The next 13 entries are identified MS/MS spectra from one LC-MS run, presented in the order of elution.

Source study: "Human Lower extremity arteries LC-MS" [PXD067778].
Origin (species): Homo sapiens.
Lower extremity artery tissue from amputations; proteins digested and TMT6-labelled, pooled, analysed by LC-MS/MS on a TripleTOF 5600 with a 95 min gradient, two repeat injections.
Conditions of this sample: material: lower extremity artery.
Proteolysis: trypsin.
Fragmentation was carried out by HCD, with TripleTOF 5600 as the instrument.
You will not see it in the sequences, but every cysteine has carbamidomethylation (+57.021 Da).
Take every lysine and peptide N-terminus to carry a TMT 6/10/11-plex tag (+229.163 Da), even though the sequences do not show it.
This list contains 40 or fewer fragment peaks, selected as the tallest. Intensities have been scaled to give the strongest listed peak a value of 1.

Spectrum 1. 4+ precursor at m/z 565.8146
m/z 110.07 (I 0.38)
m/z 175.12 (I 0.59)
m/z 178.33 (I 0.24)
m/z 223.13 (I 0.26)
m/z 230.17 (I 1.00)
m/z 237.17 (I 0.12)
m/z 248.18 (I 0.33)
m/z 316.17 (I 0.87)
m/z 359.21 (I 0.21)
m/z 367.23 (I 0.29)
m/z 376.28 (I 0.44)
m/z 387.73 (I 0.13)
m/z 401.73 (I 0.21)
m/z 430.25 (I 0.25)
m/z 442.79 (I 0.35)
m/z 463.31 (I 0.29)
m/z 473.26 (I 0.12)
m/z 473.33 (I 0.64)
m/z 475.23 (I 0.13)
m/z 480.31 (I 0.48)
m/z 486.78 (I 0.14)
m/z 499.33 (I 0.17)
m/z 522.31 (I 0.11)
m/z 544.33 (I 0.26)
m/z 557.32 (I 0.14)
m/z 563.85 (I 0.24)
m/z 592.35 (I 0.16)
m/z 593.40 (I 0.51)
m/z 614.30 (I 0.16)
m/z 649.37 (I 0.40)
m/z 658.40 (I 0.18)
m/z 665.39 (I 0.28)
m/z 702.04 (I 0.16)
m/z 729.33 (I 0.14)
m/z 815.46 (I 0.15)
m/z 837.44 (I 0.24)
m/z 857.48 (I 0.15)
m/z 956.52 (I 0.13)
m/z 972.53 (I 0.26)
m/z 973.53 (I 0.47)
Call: EAPKIETSSLDGENRR - 0.99
Bonds covered: 8 of 15; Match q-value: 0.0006; Order not fixed by the main ion series: P3-K4, T7-D11, G12-E13, N14-R15
Ion assignments: y1+ (175.12); y3++ (223.13); y5++ (316.17); b1+ (359.21); b2+ (430.25); b4++ (442.79); b5++ (499.33); b6++ (563.85); b11++ (815.46); y5-NH3+ (614.30); y6-NH3+ (729.33); b8-NH3++ (649.37); b14-H2O++ (956.52); cleaved tag (230.17)

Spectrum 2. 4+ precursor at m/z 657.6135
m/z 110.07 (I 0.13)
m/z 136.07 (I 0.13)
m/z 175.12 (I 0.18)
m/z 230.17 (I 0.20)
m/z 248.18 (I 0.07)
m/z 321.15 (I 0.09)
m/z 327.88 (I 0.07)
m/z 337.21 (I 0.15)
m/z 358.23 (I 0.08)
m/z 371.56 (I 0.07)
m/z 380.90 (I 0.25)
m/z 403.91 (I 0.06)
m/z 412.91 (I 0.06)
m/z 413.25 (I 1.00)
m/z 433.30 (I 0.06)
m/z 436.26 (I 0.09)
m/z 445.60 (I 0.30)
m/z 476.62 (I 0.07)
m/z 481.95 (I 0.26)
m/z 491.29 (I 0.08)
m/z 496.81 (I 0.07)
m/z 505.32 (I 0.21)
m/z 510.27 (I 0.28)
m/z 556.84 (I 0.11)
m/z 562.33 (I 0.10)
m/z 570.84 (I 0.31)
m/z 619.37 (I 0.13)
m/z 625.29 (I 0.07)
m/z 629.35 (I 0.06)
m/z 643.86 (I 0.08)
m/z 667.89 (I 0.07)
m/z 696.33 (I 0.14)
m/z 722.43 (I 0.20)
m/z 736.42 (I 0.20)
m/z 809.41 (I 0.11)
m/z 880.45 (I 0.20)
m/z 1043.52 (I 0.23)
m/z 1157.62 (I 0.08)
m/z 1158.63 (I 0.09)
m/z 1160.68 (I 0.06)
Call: KRHEMPPHIYAIADTAYR - 0.99
Bonds covered: 12 of 17; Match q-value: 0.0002; Order not fixed by the main ion series: K1-E4, T15-Y17
Ion assignments: y1+ (175.12); y4+ (510.27); y5+ (625.29); y6+ (696.33); y7+ (809.41); y8+ (880.45); y9+ (1043.52); b4++ (505.32); b4+++ (337.21); b5++ (570.84); b5+++ (380.90); b6++ (619.37); b6+++ (413.25); b7++ (667.89); b7+++ (445.60); b8++ (736.42); b8+++ (491.29); y2-NH3+ (321.15); b4-NH3++ (496.81); b5-NH3++ (562.33); imm H (110.07); imm Y (136.07); cleaved tag (230.17)

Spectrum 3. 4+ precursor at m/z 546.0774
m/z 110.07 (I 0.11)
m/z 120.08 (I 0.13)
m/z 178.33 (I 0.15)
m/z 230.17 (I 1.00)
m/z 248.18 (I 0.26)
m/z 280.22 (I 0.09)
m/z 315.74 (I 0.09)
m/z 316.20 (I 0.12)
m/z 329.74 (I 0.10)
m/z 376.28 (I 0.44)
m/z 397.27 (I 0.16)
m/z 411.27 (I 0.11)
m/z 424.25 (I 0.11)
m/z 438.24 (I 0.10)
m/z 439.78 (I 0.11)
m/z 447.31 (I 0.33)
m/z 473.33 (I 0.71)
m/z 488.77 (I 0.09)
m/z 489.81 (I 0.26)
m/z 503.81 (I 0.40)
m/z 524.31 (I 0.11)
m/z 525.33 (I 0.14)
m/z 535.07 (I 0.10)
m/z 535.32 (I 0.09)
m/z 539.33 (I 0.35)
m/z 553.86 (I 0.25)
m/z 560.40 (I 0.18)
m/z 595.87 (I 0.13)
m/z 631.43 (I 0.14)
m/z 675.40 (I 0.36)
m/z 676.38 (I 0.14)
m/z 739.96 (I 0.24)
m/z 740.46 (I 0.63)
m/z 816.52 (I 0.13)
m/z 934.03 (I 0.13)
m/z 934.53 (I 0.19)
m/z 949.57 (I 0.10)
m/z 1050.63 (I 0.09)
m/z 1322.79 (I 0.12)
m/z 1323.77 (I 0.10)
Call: TRTGTETVFEKPK - 0.90
Bonds covered: 5 of 12; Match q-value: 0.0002; Order not fixed by the main ion series: T1-E6, F9-K11
Ion assignments: y1+ (376.28); y2+ (473.33); y5++ (553.86); b6++ (438.24); b7++ (488.77); imm F (120.08); cleaved tag (230.17)

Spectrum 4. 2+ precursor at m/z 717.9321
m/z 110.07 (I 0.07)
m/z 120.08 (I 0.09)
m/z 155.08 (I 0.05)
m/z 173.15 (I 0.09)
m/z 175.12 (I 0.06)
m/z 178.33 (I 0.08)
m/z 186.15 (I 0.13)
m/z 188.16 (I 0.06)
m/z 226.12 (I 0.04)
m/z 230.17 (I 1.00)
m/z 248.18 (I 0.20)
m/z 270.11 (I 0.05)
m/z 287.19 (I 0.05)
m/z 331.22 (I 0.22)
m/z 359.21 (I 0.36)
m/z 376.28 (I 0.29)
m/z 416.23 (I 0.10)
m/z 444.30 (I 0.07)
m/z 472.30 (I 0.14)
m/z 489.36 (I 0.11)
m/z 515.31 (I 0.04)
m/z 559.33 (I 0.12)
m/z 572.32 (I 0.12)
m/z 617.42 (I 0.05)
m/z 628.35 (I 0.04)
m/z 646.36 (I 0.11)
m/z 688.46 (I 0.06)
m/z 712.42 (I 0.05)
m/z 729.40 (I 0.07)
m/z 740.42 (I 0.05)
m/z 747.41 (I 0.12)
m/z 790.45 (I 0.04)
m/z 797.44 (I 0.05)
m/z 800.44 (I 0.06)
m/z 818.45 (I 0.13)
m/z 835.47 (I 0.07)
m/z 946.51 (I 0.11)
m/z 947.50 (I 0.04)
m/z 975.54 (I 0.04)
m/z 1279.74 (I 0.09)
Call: ELSSTAQLK - 0.99
Bonds covered: 8 of 8; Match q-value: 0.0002; Order not fixed by the main ion series: none
Ion assignments: y1+ (376.28); y2+ (489.36); y3+ (617.42); y4+ (688.46); b1+ (359.21); b2+ (472.30); b3+ (559.33); b4+ (646.36); b5+ (747.41); b6+ (818.45); b7+ (946.51); b4-H2O+ (628.35); b5-H2O+ (729.40); b6-H2O+ (800.44); a1+ (331.22); a2+ (444.30); a6+ (790.45); cleaved tag (230.17)

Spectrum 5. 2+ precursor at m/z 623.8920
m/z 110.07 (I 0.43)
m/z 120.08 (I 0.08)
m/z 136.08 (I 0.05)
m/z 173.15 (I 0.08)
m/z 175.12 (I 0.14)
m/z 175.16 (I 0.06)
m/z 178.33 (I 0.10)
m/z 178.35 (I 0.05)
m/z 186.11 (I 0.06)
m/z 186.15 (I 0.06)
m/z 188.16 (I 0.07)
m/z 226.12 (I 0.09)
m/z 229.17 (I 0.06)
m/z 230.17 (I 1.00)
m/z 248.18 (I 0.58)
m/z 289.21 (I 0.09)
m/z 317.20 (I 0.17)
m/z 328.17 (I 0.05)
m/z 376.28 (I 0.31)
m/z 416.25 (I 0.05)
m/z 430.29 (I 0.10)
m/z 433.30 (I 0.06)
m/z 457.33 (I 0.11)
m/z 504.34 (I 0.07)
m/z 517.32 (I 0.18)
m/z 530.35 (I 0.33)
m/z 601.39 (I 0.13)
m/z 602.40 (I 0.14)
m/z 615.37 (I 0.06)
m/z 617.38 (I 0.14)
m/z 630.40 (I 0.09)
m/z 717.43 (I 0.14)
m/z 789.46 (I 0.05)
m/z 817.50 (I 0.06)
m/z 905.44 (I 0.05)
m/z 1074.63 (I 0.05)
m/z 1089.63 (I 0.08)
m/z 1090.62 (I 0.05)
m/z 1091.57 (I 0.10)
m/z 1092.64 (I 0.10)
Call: SLSLSPGK - 0.99
Bonds covered: 7 of 7; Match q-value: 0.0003; Order not fixed by the main ion series: none
Ion assignments: y1+ (376.28); y2+ (433.30); y3+ (530.35); y4+ (617.38); y6+ (817.50); b1+ (317.20); b2+ (430.29); b3+ (517.32); b4+ (630.40); b5+ (717.43); a1+ (289.21); precursor-NH3++ (615.37); cleaved tag (230.17)

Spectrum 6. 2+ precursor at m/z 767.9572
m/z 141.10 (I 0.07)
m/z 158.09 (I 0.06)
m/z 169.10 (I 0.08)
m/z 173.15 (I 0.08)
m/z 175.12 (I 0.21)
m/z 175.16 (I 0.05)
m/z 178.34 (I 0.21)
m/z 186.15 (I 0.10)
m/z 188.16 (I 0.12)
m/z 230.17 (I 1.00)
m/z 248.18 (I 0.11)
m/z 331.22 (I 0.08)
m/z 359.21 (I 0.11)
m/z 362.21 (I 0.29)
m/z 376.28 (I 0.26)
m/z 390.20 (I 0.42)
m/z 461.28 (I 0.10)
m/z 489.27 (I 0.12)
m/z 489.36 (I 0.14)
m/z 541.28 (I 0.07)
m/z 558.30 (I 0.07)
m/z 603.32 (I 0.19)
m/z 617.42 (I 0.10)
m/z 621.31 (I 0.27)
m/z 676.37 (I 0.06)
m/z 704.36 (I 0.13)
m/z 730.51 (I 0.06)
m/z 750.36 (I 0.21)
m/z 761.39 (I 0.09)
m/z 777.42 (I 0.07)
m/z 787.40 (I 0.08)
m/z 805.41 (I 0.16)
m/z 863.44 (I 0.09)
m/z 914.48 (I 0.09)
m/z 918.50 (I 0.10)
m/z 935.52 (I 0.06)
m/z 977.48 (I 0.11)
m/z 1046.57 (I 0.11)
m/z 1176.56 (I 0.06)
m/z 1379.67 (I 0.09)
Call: CVNTTLQIK - 0.99
Bonds covered: 8 of 8; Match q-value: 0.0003; Order not fixed by the main ion series: none
Ion assignments: y1+ (376.28); y2+ (489.36); y3+ (617.42); y4+ (730.51); b1+ (390.20); b2+ (489.27); b3+ (603.32); b4+ (704.36); b5+ (805.41); b6+ (918.50); b7+ (1046.57); b5-H2O+ (787.40); a1+ (362.21); a2+ (461.28); a4+ (676.37); a5+ (777.42); cleaved tag (230.17)
Probable second peptide in the scan: EFDELNPSAQR, charge 2, m/z 767.89; its peaks: y1+ (175.12); y5+ (558.30); b3+ (621.31); b4+ (750.36); b5+ (863.44); y8+ (914.48); b6+ (977.48)

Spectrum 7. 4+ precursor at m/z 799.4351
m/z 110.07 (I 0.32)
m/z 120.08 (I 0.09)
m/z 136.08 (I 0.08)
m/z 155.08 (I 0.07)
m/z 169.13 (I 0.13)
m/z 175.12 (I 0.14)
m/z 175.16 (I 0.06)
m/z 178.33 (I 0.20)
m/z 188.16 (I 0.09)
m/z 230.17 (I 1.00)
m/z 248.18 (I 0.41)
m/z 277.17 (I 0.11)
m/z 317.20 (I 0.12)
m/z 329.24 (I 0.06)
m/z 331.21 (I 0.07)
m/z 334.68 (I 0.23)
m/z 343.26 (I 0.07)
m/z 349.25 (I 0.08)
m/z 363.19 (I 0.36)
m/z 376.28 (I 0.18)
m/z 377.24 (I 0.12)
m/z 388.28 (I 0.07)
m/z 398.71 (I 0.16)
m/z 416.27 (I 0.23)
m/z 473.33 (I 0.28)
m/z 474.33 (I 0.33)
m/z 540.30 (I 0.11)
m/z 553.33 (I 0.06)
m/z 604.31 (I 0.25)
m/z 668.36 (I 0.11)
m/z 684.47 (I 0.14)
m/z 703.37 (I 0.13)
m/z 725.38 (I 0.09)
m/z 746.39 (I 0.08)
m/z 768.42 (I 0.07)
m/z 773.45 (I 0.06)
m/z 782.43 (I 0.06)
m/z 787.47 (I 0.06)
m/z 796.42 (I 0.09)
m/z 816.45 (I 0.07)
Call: SVHNGAPAPVSGEKDVVFLLDGSEGVR - 0.90
Bonds covered: 8 of 26; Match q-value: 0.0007; Order not fixed by the main ion series: N4-P7, A8-K14, D15-D21, G22-E24, G25-V26
Ion assignments: y1+ (175.12); y3+ (331.21); y6+ (604.31); y13++ (703.37); y20+++ (768.42); b1+ (317.20); b2+ (416.27); b3+ (553.33); b3++ (277.17); a2+ (388.28); imm H (110.07); imm F (120.08); cleaved tag (230.17)

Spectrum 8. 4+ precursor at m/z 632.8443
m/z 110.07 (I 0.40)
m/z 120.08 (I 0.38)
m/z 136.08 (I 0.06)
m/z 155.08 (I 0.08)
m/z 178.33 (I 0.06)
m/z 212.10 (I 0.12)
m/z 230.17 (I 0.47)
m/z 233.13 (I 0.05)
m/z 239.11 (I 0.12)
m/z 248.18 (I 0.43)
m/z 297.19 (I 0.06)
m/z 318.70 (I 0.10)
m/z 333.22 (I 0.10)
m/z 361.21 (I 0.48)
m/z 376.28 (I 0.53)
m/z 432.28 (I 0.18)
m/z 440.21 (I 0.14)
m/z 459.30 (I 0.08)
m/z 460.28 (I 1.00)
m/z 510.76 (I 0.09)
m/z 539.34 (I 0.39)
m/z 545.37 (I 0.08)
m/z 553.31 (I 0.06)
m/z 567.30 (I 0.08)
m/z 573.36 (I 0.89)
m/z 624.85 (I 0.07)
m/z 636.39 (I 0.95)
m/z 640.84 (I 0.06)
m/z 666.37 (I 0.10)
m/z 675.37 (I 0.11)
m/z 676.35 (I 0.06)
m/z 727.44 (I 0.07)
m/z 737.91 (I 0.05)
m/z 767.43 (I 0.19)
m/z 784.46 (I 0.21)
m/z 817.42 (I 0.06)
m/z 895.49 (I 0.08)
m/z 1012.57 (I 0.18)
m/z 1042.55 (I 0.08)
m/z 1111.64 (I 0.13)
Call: MVIPGGIDVHTHFQMPYK - 0.99
Bonds covered: 15 of 17; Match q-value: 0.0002; Order not fixed by the main ion series: P4-G5, I7-D8
Ion assignments: y1+ (376.28); y2+ (539.34); y3+ (636.39); y3++ (318.70); y4+ (767.43); y5+ (895.49); y6+ (1042.55); y8++ (640.84); b1+ (361.21); b2+ (460.28); b3+ (573.36); b5+ (727.44); b6+ (784.46); b8+ (1012.57); b9+ (1111.64); b10++ (624.85); b11++ (675.37); b11-H2O++ (666.37); a1+ (333.22); a2+ (432.28); a3+ (545.37); int PG (155.08); int PGG (212.10); int HT (239.11); int PGGID (440.21); imm H (110.07); imm F (120.08); imm Y (136.08); cleaved tag (230.17)

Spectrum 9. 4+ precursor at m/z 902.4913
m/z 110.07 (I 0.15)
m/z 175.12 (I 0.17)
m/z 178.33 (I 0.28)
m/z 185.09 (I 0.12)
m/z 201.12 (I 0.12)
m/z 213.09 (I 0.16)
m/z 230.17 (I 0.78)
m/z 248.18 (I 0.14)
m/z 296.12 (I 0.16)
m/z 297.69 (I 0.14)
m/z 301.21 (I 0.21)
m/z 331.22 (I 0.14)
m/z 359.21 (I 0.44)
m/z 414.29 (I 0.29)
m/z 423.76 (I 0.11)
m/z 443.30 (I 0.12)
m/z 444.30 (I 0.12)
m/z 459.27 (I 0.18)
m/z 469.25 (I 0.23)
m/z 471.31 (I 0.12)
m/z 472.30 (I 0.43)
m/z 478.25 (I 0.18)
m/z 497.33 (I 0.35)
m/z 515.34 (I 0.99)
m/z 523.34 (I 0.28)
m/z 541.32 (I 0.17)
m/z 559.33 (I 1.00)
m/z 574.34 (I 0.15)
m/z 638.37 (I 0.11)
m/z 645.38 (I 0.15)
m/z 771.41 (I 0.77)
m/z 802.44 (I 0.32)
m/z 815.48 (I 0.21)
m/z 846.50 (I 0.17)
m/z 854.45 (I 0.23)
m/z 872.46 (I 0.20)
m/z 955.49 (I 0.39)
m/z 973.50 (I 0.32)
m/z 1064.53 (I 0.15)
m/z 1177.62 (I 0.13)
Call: EISPDTTLLDLQNNDISELRKDDFK - 0.90
Bonds covered: 8 of 24; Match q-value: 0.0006; Order not fixed by the main ion series: P4-D5, L8-D22, F24-K25
Ion assignments: y2+ (523.34); y3+ (638.37); b1+ (359.21); b2+ (472.30); b3+ (559.33); b5+ (771.41); b6+ (872.46); b7+ (973.50); y10-NH3++ (846.50); b3-H2O+ (541.32); b6-H2O+ (854.45); b7-H2O+ (955.49); a1+ (331.22); a2+ (444.30); int SP (185.09); int IS (201.12); int PD (213.09); cleaved tag (230.17)

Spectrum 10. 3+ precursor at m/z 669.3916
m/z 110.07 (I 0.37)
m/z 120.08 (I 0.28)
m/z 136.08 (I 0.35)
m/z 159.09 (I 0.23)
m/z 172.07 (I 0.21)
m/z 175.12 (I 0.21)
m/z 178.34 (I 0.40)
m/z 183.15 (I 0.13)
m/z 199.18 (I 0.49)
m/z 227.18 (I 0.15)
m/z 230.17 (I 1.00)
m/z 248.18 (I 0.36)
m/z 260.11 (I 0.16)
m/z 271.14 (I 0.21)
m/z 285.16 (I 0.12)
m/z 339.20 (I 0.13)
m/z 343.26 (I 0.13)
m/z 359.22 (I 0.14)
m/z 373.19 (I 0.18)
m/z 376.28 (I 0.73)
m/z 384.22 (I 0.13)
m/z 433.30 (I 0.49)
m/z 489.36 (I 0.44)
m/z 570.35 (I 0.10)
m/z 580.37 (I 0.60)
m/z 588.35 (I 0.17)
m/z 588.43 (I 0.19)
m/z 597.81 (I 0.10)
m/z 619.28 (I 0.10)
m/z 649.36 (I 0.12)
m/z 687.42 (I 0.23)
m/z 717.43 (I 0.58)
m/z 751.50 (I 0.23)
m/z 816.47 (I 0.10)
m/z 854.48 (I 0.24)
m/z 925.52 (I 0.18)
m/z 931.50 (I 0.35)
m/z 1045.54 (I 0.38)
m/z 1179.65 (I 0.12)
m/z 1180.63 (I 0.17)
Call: IGSTVEDNPLYVLK - 0.99
Bonds covered: 10 of 13; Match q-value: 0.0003; Order not fixed by the main ion series: G2-T4, P9-L10
Ion assignments: y1+ (376.28); y2+ (489.36); y3+ (588.43); y4+ (751.50); b1+ (343.26); b4+ (588.35); b5+ (687.42); b6+ (816.47); b7+ (931.50); b8+ (1045.54); b4-H2O+ (570.35); imm Y (136.08); cleaved tag (230.17)

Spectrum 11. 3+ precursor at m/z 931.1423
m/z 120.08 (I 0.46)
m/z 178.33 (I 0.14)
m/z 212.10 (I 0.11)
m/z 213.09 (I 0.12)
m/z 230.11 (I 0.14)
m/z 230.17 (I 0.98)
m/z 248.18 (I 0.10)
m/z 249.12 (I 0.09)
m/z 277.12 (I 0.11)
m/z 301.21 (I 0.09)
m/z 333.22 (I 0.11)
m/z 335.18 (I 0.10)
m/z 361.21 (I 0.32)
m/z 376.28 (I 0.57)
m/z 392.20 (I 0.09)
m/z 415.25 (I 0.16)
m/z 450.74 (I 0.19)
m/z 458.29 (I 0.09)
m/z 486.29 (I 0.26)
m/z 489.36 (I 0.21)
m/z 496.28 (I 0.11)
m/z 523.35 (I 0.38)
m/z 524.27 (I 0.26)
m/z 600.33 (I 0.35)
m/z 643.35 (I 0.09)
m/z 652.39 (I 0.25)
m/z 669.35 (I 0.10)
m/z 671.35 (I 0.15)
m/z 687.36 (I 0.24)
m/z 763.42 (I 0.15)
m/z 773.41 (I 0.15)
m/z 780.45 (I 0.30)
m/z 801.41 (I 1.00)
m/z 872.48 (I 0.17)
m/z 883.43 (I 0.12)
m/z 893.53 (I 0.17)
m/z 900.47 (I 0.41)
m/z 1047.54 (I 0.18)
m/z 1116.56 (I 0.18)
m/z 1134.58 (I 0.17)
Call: AGGANSNVFSMFEQTQIQEFK - 0.99
Bonds covered: 14 of 20; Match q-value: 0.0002; Order not fixed by the main ion series: M11-Q16
Ion assignments: y1+ (376.28); y2+ (523.35); y3+ (652.39); y4+ (780.45); y5+ (893.53); b1+ (301.21); b3+ (415.25); b4+ (486.29); b5+ (600.33); b6+ (687.36); b7+ (801.41); b8+ (900.47); b9+ (1047.54); b10+ (1134.58); y4-NH3+ (763.42); b6-H2O+ (669.35); b10-H2O+ (1116.56); a4+ (458.29); a7+ (773.41); a8+ (872.48); int QT-H2O (212.10); int QT (230.11); int FE-CO (249.12); int FE (277.12); imm F (120.08); cleaved tag (230.17)

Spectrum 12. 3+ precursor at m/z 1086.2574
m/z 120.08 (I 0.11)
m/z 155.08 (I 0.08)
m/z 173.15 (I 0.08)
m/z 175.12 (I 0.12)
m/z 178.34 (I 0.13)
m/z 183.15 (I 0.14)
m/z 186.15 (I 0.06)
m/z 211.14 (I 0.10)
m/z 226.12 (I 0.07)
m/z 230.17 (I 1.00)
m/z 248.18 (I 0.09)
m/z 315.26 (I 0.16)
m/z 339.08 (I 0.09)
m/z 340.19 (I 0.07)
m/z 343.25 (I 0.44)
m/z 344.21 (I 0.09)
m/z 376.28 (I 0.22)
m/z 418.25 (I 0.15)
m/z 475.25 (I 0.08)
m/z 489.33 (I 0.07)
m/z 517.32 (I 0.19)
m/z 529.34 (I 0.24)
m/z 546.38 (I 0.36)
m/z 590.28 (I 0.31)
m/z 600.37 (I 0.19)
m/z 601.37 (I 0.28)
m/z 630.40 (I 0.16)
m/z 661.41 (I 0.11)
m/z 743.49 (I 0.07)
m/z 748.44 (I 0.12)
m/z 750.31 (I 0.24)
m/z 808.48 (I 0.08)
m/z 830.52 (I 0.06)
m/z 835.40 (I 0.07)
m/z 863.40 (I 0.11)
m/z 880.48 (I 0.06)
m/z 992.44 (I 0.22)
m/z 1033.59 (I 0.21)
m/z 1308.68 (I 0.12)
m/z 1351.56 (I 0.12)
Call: TSVILSWTKPDFDGGSVITEYVVER - 0.90
Bonds covered: 7 of 24; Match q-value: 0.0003; Order not fixed by the main ion series: T1-S2, W7-D13, G14-E24
Ion assignments: y1+ (175.12); y12+ (1308.68); b2+ (418.25); b3+ (517.32); b4+ (630.40); b5+ (743.49); b6+ (830.52); a3+ (489.33); imm F (120.08); cleaved tag (230.17)

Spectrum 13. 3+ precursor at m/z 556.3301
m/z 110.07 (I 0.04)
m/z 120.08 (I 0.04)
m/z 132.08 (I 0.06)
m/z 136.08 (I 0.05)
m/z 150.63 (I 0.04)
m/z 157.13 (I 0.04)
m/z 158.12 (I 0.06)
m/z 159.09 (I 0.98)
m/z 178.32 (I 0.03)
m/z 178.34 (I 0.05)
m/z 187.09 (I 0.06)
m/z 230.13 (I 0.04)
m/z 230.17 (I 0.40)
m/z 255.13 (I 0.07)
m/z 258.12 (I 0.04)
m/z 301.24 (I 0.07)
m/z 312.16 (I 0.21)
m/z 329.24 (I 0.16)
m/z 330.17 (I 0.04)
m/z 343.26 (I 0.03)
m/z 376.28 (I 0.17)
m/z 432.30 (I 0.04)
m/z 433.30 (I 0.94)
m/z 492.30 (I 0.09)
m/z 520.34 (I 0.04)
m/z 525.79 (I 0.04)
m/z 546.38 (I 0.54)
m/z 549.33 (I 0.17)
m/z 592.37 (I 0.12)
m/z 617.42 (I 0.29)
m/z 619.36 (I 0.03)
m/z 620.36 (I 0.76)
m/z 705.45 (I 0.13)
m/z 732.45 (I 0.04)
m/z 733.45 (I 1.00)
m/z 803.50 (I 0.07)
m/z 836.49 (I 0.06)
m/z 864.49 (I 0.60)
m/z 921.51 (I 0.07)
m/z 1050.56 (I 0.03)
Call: VYGALMWALGK - 0.99
Bonds covered: 10 of 10; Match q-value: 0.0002; Order not fixed by the main ion series: none
Ion assignments: y1+ (376.28); y2+ (433.30); y3+ (546.38); y4+ (617.42); y5+ (803.50); b1+ (329.24); b2+ (492.30); b3+ (549.33); b4+ (620.36); b5+ (733.45); b6+ (864.49); b7+ (1050.56); a1+ (301.24); a4+ (592.37); a5+ (705.45); a6+ (836.49); int WA-CO (230.13); int WA (258.12); imm Y (136.08); imm W (159.09); cleaved tag (230.17)